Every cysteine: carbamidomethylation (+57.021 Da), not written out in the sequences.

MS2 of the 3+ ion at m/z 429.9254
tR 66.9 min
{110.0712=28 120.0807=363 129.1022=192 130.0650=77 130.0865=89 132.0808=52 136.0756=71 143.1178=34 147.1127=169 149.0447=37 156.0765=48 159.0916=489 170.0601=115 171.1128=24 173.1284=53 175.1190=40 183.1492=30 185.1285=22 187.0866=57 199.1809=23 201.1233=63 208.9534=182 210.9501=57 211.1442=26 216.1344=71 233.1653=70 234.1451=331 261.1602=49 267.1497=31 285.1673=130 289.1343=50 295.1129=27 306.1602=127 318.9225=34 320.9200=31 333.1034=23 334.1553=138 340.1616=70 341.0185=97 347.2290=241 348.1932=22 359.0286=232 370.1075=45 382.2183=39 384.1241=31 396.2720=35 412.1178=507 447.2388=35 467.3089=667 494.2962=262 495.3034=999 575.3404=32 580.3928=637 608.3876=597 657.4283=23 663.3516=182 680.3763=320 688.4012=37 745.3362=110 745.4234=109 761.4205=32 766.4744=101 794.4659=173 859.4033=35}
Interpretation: AGRPLIWFLSK, probability 0.99
Modifications: none
Formula: C63H98N16O13
Calculated mass: 1286.7499 Da
Intensity explained: 73%
Bonds covered: 8 of 10
Observed mass: 1286.754 Da
Residues whose order the peaks leave open: A1-R3
Ion assignments: 120.08 is imm(F) | 129.10 is y1-H2O | 130.09 is y1-NH3 | 147.11 is y1 | 159.09 is imm(W) | 173.13 is internal LS-CO | 183.15 is internal PL-CO | 201.12 is internal LS | 211.14 is internal PL | 216.13 is y2-H2O | 233.17 is internal FL-CO | 234.15 is y2 | 261.16 is internal FL | 285.17 is b3 | 306.16 is internal WF-CO | 334.16 is internal WF | 347.23 is y3 | 348.19 is internal FLS | 382.22 is b4 | 447.24 is internal IWF | 467.31 is a5 | 494.30 is y4 | 495.30 is b5 | 580.39 is a6 | 608.39 is b6 | 663.35 is y5-NH3 | 680.38 is y5 | 766.47 is a7 | 794.47 is b7

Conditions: The enzyme used for digestion was trypsin. The peptides were measured on Orbitrap Exploris 480.